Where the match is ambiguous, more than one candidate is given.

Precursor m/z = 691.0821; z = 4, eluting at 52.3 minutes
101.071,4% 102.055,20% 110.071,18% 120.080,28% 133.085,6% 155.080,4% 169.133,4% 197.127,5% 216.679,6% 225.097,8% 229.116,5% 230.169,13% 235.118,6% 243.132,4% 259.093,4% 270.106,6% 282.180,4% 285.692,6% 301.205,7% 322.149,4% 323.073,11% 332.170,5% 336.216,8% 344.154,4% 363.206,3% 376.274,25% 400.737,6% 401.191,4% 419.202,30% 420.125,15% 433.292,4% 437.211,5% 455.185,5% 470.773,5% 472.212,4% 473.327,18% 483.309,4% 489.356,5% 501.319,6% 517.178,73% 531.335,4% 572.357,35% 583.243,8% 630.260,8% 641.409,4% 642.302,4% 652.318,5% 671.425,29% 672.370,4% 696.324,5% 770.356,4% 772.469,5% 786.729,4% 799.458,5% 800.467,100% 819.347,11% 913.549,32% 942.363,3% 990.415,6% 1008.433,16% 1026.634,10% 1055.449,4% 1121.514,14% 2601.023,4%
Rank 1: [+229.1629]-ALSAVEILPGDGQQLS[+79.9663]QDLPPHS[+79.9663], secure
PTMs: a TMT 6/10/11-plex tag on the N-terminus, phosphorylation on S16 and phosphorylation on S23 | Elemental formula: C111[13C]4H188N29[15N]O44P2 | Calculated mass: 2760.2975 Da | Mass error: +0.6 ppm | Intensity explained: 71% | Cleavages seen: 11 of 22 | Protein match: Nucleobindin-2b isoform X1 (nucb2b, A0AC58HSM8) | Protein positions: 408-430 | Taxon: Danio rerio
Ion assignments: 323.07 (y2 +HS[+79.9663]) | 420.13 (y3 +P) | 517.18 (y4 +P) | 259.09 (y4++) | 630.26 (y5 +L) | 301.21 (b1 +[+229.1629]-A) | 501.32 (b3 +LS) | 572.36 (b4 +A) | 671.43 (b5 +V) | 800.47 (b6 +E) | 913.55 (b7 +I) | 1026.63 (b8 +L) | 225.10 (y2-H3PO4) | 322.15 (y3-H3PO4) | 419.20 (y4-H3PO4) | 942.36 (y8-H3PO4) | 1055.45 (y9-H3PO4) | 819.35 (y15-H3PO4++) | 483.31 (b3-H2O) | 473.33 (a3) | 772.47 (a6) | 155.08 (internal PG) | 229.12 (internal VE) | 235.12 (internal PH) | 243.13 (internal EI) | 270.11 (internal PGD) | 332.17 (internal PPH) | 455.19 (internal PGDGQ) | 583.24 (internal PGDGQQ) | 101.07 (imm(Q)) | 102.06 (imm(E)) | 110.07 (imm(H)) | 230.17 (cleaved tag)

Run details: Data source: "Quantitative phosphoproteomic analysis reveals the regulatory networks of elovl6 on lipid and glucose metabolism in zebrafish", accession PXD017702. The sample was prepared from Danio rerio. The study asks how loss of the fatty acid elongase elovl6 rewires lipid and glucose metabolism in zebrafish liver. Livers of wild-type and elovl6 knockout fish (three fish pooled per sample, three samples per genotype) were analysed by transcriptomics, TMT proteomics and TMT phosphoproteomics. These runs are high-pH fractions of one TMT-labelled, phosphopeptide-enriched pool holding both genotypes. The sample: material: liver; extract: IMAC phosphopeptide enrichment; tmt mix: wild type and elovl6 knockout livers. The protein sample was treated with trypsin for digestion. Acquisition: HCD on Q Exactive Plus.